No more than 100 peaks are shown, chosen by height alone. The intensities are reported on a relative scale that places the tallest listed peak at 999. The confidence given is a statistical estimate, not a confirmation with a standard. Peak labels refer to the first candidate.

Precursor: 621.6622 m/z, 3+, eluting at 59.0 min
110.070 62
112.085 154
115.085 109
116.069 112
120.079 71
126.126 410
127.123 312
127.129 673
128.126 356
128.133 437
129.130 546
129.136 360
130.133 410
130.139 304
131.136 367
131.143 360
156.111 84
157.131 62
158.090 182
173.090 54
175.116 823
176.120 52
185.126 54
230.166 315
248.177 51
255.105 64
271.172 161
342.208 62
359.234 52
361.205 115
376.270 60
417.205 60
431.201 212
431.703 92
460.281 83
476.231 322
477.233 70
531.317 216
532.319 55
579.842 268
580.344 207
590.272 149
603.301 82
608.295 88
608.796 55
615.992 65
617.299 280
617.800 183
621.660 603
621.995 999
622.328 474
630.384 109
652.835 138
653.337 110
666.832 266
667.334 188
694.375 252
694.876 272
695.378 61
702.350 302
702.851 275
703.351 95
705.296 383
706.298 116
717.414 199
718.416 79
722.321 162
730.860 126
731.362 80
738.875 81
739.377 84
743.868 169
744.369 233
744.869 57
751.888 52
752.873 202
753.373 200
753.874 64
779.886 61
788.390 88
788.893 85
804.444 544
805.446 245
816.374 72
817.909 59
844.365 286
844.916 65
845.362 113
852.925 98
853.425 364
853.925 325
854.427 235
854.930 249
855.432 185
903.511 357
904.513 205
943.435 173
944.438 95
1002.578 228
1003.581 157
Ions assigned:
175.116: y1
359.234: y3
460.281: y4
531.317: y5
630.384: y6
717.414: y7
804.444: y8
903.511: y9
1002.578: y10
579.842: y11²⁺
694.375: y13²⁺
751.888: y14²⁺
361.205: b1
476.231: b2
590.272: b3
705.296: b4
431.201: b5²⁺
617.299: b9²⁺
666.832: b10²⁺
702.350: b11²⁺
752.873: b12²⁺
788.390: b13²⁺
158.090: y1-NH3
271.172: y2-NH3
342.208: y3-NH3
844.365: b5-NH3
943.435: b6-NH3
608.295: b9-H2O²⁺
743.868: b12-H2O²⁺
779.886: b13-NH3²⁺
621.660: precursor³⁺
157.131: AL-CO internal
173.090: AT internal
185.126: AL internal
112.085: imm(R-NH3)
230.166: intact tag
126.126: tag reporter
127.123: tag reporter
127.129: tag reporter
128.126: tag reporter
128.133: tag reporter
129.130: tag reporter
129.136: tag reporter
130.133: tag reporter
130.139: tag reporter
131.136: tag reporter
131.143: tag reporter
176.120: y1+i
431.703: b5²⁺+i
477.233: b2+i
532.319: y5+i
580.344: y11²⁺+i
608.796: b9-H2O²⁺+i
617.800: b9²⁺+i
621.995: precursor³⁺+i
622.328: precursor³⁺+2i
667.334: b10²⁺+i
694.876: y13²⁺+i
695.378: y13²⁺+2i
702.851: b11²⁺+i
703.351: b11²⁺+2i
706.298: b4+i
718.416: y7+i
744.369: b12-H2O²⁺+i
744.869: b12-H2O²⁺+2i
753.373: b12²⁺+i
753.874: b12²⁺+2i
788.893: b13²⁺+i
805.446: y8+i
845.362: b5-NH3+i
904.513: y9+i
944.438: b6-NH3+i
1003.581: y10+i
Peptide call: (+229.16)-MDNDRVVSSVATALR - 0.99
Modified residues: a TMT 6/10/11-plex tag on the N-terminus
Elemental formula: C74[13C]4H136N23[15N]O26S
Theoretical neutral mass: 1861.9883 Da
Matched intensity: 84%
Cleavages seen: 14 of 14
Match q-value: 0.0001
Protein: Plakophilin-4 (Pkp4, Q68FH0)
Taxon: Mus musculus
Precursor neutral mass: 1861.965 Da

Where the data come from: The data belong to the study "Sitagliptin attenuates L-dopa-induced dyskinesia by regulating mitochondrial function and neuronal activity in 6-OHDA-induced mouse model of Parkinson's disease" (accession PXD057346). Origin (species): Mus musculus. For digestion, trypsin was used. These are HCD spectra acquired on Orbitrap Exploris 240.